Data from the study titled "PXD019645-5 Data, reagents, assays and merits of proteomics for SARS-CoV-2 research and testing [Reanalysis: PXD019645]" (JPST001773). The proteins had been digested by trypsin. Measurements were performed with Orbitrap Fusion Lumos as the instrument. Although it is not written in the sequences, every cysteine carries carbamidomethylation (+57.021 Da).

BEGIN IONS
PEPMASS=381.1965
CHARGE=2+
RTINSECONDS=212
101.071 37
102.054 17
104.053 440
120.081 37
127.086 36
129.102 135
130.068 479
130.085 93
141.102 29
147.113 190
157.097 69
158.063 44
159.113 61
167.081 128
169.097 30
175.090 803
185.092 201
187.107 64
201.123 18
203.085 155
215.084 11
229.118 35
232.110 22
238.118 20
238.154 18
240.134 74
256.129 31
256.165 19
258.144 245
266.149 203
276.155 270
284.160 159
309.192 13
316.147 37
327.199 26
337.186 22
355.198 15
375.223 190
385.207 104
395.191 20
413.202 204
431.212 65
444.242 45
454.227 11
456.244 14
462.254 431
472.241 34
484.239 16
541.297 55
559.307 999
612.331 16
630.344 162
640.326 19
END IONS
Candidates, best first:
  MAPSVEK, probability 0.99
Mods: none | Chemical formula: C32H56N8O11S | Theoretical neutral mass: 760.3789 Da | Explained intensity: 83% | Cleavages seen: 6 of 6 | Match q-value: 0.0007 | Measured neutral mass: 760.378 Da
Fragment ions: 147.11 is y1 +K; 276.16 is y2 +E; 375.22 is y3 +V; 462.25 is y4 +S; 559.31 is y5 +P; 630.34 is y6 +A; 203.09 is b2 +MA; 129.10 is y1-18; 130.09 is y1-17; 258.14 is y2-18; 444.24 is y4-18; 541.30 is y5-18; 612.33 is y6-18; 175.09 is a2; 141.10 is internal AP-28; 157.10 is internal PS-28; 159.11 is internal SV-28; 167.08 is internal PS-18; 169.10 is internal AP; 185.09 is internal PS; 187.11 is internal SV; 201.12 is internal VE-28; 229.12 is internal VE; 238.12 is internal APS-18; 256.13 is internal APS; 266.15 is internal PSV-18; 284.16 is internal PSV; 316.15 is internal SVE; 355.20 is internal APSV; 413.20 is internal PSVE; 102.05 is imm. E; 104.05 is imm. M